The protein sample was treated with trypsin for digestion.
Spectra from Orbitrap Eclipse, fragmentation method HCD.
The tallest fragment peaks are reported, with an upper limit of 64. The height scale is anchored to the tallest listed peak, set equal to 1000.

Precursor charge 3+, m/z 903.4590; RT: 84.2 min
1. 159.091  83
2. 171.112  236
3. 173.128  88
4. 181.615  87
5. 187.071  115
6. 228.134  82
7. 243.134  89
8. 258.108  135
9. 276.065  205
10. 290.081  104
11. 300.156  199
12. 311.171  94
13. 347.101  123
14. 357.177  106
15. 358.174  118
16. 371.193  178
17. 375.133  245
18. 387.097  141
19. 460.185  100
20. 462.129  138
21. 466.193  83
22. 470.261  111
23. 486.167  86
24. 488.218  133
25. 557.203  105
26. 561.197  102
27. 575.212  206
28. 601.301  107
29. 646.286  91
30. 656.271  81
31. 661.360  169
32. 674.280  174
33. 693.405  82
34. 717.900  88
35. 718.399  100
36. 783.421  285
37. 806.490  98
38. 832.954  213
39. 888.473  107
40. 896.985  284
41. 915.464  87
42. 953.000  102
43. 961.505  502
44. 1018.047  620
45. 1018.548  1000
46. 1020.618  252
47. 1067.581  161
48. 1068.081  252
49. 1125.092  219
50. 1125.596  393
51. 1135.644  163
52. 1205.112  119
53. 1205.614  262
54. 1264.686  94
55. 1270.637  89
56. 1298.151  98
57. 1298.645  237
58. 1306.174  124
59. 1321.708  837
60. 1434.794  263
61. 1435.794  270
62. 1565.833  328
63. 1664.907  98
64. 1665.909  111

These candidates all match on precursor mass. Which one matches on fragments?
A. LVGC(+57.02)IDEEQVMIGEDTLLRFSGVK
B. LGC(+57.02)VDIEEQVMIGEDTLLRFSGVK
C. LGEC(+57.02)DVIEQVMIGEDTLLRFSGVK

Answer: C (LGEC(+57.02)DVIEQVMIGEDTLLRFSGVK). b and y ions matched to peaks: 16 for A, 17 for B and 25 for C.

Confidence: high, 99%
Identified fragments: b2 = 171.112, internal-GE = 187.071, internal-QV = 228.134, internal-IE = 243.134, internal-EQ = 258.108, internal-C(+57.02)D = 276.065, internal-EC(+57.02) = 290.081, b3 = 300.156, internal-GEC(+57.02) = 347.101, internal-EQV = 357.177, internal-IEQ = 371.193, internal-C(+57.02)DV = 375.133, b4 = 460.185, internal-GEC(+57.02)D = 462.129, internal-VIEQ = 470.261, internal-C(+57.02)DVI = 488.218, b5-H2O = 557.203, b5 = 575.212, a6 = 646.286, b6-H2O = 656.271, y12²⁺ = 661.360, b6 = 674.280, y6 = 693.405, y13²⁺ = 717.900, y13²⁺ 13C = 718.399, y14²⁺ = 783.421, y7 = 806.490, y15²⁺ = 832.954, y16-NH3²⁺ = 888.473, y16²⁺ = 896.985, y17-NH3²⁺ = 953.000, y17²⁺ = 961.505, y18²⁺ = 1018.047, y18²⁺ 13C = 1018.548, y9 = 1020.618, y19²⁺ = 1067.581, y19²⁺ 13C = 1068.081, y20²⁺ = 1125.092, y20²⁺ 13C = 1125.596, y10 = 1135.644, y21²⁺ = 1205.112, y21²⁺ 13C = 1205.614, y11 = 1264.686, y23²⁺ = 1298.151, y23²⁺ 13C = 1298.645, y12 = 1321.708, y13 = 1434.794, y13 13C = 1435.794, y14 = 1565.833, y15 = 1664.907, y15 13C = 1665.909